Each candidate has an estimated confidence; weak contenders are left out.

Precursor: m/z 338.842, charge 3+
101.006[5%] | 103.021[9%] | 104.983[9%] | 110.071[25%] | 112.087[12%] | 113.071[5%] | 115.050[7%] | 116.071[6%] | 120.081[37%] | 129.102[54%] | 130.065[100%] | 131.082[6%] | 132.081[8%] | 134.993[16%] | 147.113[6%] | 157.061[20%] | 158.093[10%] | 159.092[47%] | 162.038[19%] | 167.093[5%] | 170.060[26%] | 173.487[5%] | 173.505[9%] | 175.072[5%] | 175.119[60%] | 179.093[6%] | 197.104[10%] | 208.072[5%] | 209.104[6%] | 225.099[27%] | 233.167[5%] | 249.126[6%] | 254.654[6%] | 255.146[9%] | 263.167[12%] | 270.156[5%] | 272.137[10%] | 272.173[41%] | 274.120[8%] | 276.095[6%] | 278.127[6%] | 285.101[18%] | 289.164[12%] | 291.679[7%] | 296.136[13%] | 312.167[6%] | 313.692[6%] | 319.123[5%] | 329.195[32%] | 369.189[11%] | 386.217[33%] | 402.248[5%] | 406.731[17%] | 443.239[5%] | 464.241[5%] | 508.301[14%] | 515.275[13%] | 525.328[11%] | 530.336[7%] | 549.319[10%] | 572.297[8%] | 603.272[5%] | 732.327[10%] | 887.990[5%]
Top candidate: SDWTPRPR
Match confidence: 99%
Mods: none; Calculated monoisotopic mass: 1013.5043 Da; Intensity explained: 27%; Cleavages seen: 6 of 7; Species: Homo sapiens; Measured neutral mass: 1013.504 Da; Specificity: one end was not made by the enzyme
Assigned peaks: 112.087 immonium R-NH3; 158.093 y1-NH3; 159.092 immonium W; 175.072 a2; 175.119 y1; 254.654 y4-NH3++; 255.146 y2-NH3; 263.167 y4++; 272.173 y2; 313.692 y5++; 406.731 y6++; 464.241 y7++; 508.301 y4-NH3; 525.328 y4

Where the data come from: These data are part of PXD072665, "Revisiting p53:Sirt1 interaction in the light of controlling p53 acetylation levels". Sample source (organism): Homo sapiens. The study examines how the deacetylase Sirt1 binds and deacetylates the tumor suppressor p53, using recombinant proteins expressed in E. coli. Acetylated and non-acetylated p53 variants (monomeric, dimeric, tetrameric) were incubated with Sirt1 and analysed by native MS, time-resolved deacetylation LC-MS and DSBU cross-linking MS. Sample conditions: material: recombinant acetylated p53 with Sirt1; genotype: p53 wild type (tetrameric), acetylated by p300; treatment: Sirt1 deacetylation with NAD+; time: 0 min after Sirt1 addition; extract: ArgC digest. Fragment ions were generated by HCD.